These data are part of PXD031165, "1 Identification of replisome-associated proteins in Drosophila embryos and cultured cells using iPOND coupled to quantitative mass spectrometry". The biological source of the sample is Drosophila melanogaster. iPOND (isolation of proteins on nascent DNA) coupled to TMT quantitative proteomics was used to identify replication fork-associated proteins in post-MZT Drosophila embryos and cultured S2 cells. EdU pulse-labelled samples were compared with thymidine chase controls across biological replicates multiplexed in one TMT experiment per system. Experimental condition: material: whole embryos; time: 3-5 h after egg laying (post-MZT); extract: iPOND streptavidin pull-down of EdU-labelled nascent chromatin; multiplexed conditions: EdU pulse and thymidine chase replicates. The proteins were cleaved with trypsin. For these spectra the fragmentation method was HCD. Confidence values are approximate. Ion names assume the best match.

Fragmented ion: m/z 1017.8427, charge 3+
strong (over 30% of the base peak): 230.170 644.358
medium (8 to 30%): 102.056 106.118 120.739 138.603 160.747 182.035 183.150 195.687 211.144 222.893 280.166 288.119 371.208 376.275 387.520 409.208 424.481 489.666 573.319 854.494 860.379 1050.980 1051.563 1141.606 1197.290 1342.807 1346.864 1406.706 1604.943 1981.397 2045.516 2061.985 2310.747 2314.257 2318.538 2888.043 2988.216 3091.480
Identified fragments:
376.275,y1
573.319,b4
644.358,b5
854.494,b7
1141.606,b10
288.119,internal SEA
102.056,Imm-E
230.170,tag ion
Potential peptides:
1. [TMT6plex]-QSGAAPISEAIEEIIAENYDDDDK[TMT6plex], probability 0.60
Observed mass: 3050.506 Da